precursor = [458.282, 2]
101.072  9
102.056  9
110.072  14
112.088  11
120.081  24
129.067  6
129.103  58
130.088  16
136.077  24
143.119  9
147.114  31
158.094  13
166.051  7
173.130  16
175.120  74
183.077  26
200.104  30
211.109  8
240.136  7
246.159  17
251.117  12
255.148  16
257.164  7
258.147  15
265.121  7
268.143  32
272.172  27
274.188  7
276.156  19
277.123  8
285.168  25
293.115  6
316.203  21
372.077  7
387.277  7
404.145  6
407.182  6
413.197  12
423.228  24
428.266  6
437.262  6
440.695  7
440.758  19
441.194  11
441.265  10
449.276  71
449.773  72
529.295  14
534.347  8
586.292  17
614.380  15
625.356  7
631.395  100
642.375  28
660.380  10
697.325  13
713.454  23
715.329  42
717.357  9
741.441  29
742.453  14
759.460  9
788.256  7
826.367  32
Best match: QRPFIVR [0.98]
Mods: none
Calculated mass: 914.5450 Da
Intensity explained: 47%
Stretches of unproven order: Q1-R2
Fragment annotation:
| m/z | ion |
|---|---|
| 101.07 | a1 |
| 112.09 | immonium R-NH3 |
| 120.08 | immonium F |
| 158.09 | y1-NH3 |
| 175.12 | y1 |
| 257.16 | y2-NH3 |
| 268.14 | b2-NH3 |
| 274.19 | y2 |
| 285.17 | b2 |
| 316.20 | y5(2+) |
| 387.28 | y3 |
| 449.28 | precursor-H2O(2+) |
| 449.77 | precursor-NH3(2+) |
| 529.30 | b4 |
| 534.35 | y4 |
| 614.38 | a5 |
| 625.36 | b5-NH3 |
| 631.40 | y5 |
| 642.38 | b5 |
| 713.45 | a6 |
| 741.44 | b6 |

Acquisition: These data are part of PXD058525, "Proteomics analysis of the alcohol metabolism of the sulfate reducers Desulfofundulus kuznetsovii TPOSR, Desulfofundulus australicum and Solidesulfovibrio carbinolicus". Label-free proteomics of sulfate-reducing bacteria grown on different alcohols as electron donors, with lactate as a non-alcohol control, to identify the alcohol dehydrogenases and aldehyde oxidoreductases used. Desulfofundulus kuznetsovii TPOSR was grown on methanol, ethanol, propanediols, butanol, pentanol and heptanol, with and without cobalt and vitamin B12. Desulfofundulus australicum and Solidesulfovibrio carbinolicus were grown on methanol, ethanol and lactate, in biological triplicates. Conditions of this sample: material: cells; genotype: wild type; treatment: electron donor: methanol; dose: 20 mM; medium: sulfate basal medium with cobalt and vitamin B12; time: mid-exponential phase. Digestion protease: trypsin. Acquisition details: instrument Orbitrap Exploris 480, fragmentation HCD.